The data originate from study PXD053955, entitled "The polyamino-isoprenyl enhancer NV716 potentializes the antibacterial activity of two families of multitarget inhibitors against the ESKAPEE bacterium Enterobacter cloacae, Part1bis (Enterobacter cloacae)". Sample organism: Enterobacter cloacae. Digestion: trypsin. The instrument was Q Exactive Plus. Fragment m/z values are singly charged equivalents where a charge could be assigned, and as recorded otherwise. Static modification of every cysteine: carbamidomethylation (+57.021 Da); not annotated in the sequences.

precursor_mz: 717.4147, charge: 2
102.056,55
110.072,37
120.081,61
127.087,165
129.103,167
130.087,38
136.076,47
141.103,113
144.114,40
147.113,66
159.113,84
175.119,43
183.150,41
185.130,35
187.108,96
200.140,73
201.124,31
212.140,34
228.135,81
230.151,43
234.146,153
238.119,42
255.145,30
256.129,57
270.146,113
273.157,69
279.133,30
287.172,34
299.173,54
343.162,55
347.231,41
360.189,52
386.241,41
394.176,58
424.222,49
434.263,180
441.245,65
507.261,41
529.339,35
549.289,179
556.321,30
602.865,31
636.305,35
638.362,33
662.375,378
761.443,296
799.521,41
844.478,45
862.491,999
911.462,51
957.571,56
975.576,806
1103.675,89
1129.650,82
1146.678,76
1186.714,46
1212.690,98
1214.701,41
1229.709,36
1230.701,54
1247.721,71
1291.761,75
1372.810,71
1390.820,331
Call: VSTK[Carbamyl]LTVLDSLSK - very likely, 90%
Modified residues: carbamylation on K4
Molecular formula: C62H112N16O22
Share of listed intensity explained: 65%
Protein match: Phosphoglycerate kinase (pgk, A0A6S5JWX2)
Location: 194-206
Organism: Enterobacter cloacae
Neutral mass: 1432.815 Da
Fragment assignments: 129.10 is y1-H2O; 130.09 is y1-NH3; 147.11 is y1; 159.11 is a2; 187.11 is b2; 201.12 is int TV; 234.15 is y2; 255.15 is int TK[Carbamyl]-H2O; 270.15 is b3-H2O; 273.16 is int TK[Carbamyl]; 347.23 is y3; 360.19 is int STK[Carbamyl]; 386.24 is int TK[Carbamyl]L; 434.26 is y4; 441.25 is b4-H2O; 549.29 is y5; 662.38 is y6; 761.44 is y7; 844.48 is y8-H2O; 862.49 is y8; 957.57 is y9-H2O; 975.58 is y9; 1129.65 is y10-NH3; 1146.68 is y10; 1229.71 is y11-H2O; 1230.70 is y11-NH3; 1247.72 is y11